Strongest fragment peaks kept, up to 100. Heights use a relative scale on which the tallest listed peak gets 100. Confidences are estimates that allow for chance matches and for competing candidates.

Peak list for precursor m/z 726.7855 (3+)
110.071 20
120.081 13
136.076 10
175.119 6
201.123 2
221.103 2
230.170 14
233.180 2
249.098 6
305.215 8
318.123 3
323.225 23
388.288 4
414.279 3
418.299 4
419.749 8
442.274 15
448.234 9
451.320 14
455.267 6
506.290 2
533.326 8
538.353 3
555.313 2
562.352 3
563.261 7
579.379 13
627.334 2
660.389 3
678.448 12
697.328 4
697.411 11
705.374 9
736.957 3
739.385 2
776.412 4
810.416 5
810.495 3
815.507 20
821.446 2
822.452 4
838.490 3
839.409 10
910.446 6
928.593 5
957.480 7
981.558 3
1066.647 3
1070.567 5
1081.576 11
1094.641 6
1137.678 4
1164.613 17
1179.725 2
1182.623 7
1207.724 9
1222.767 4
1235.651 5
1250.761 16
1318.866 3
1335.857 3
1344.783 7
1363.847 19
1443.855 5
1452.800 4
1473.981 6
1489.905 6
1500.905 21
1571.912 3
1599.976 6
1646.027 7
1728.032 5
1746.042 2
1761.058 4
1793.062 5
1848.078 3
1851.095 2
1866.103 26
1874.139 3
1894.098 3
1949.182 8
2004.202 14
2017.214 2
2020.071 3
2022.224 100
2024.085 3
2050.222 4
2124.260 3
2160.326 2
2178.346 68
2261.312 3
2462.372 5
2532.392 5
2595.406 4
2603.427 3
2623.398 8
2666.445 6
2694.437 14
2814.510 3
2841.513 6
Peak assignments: 451.320 (y1), 579.379 (y2), 678.448 (y3), 815.507 (y4), 928.593 (y5), 1473.981 (y7), 1646.027 (y9), 1761.058 (y10), 418.299 (b1), 533.326 (b2), 705.374 (b4), 1137.678 (b5), 1250.761 (b6), 1363.847 (b7), 1500.905 (b8), 1599.976 (b9), 1728.032 (b10), 562.352 (a3), 1222.767 (a6), 1335.857 (a7), 2178.346 (precursor), 110.071 (imm H), 305.215 (tag ion)
Best candidate: (tmtpro)-LDGDK(tmtpro)LIHVQK(tmtpro)
ID confidence: 0.99
Molecular formula: C80[13C]21H171N19[15N]6O26
Backbone bonds with an ion: 9 of 10
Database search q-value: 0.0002
Protein match: Fatty acid-binding protein, brain (Fabp7, P55051)
Position in protein: 87-97
Species: Rattus norvegicus

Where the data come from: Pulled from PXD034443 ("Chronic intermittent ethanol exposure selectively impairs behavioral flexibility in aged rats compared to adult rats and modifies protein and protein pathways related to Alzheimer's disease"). The sample material stems from Rattus norvegicus. Sample conditions: material: hippocampus; time: young adult (8 weeks old at start); tmt mix: ethanol gavage and water gavage rats; fraction: 11. Digestion: trypsin. The mass spectrometer was Q Exactive HF.